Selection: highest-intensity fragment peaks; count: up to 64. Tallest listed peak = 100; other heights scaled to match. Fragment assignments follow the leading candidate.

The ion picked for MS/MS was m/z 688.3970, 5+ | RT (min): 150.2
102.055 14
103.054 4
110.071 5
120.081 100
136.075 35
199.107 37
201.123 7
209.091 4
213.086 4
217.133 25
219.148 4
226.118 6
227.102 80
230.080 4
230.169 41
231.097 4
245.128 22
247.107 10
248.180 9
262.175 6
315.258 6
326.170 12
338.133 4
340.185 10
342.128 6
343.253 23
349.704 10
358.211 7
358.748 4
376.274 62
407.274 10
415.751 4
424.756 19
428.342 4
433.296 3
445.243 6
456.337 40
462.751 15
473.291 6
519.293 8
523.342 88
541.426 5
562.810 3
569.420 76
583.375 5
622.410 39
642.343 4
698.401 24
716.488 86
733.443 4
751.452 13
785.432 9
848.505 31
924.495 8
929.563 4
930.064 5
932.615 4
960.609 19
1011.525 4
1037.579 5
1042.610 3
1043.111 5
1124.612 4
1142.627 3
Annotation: 102.055 = immonium E, 120.081 = immonium F, 136.075 = immonium Y, 199.107 = internal-PE-CO, 201.123 = internal-LS, 209.091 = internal-PE-H2O, 213.086 = internal-DP, 217.133 = internal-FP-CO, 226.118 = internal-PQ, 227.102 = internal-PE, 230.169 = whole tag, 231.097 = internal-TE, 245.128 = internal-FP, 262.175 = y2(2+), 315.258 = a1, 326.170 = internal-PEV, 340.185 = internal-PEI, 342.128 = internal-DPE, 343.253 = b1, 358.211 = internal-LFP, 376.274 = y1, 415.751 = y5-H2O(2+), 424.756 = y5(2+), 428.342 = a2, 445.243 = internal-PFLS, 456.337 = b2, 473.291 = internal-K[TMT6plex]D, 523.342 = y2, 541.426 = a3, 569.420 = b3, 583.375 = internal-PQK[TMT6plex], 622.410 = y3, 698.401 = internal-PQK[TMT6plex]D, 716.488 = b4, 733.443 = y4-H2O, 751.452 = y4, 848.505 = y5, 924.495 = internal-PQK[TMT6plex]DPE, 929.563 = b12(2+), 930.064 = b12(2+) M+1, 932.615 = a6, 960.609 = b6, 1042.610 = b14(2+), 1043.111 = b14(2+) M+1
Proposed sequence: [TMT6plex]-LLLFPFLSPQK[TMT6plex]DPEIYTEPEVFK[TMT6plex] (confidence 0.99)
Mods: a TMT 6/10/11-plex tag on the N-terminus, a TMT 6/10/11-plex tag on K11 and a TMT 6/10/11-plex tag on K23 | Molecular formula: C158[13C]12H260N29[15N]3O42 | Mass error: -0.6 ppm | Protein match: Prostacyclin synthase (Ptgis, O35074)

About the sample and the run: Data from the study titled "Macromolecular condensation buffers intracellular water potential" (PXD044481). The sample material stems from Mus musculus. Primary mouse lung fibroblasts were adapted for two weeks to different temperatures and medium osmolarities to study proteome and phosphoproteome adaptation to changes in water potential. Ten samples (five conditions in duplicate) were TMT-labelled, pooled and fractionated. Conditions of this sample: material: primary lung fibroblasts; tmt channels: control, hypoosmotic, hyperosmotic, low temperature, high temperature (duplicates) mixed in one run. The enzyme used for digestion was trypsin. Spectra were acquired by HCD fragmentation; the instrument was Q Exactive.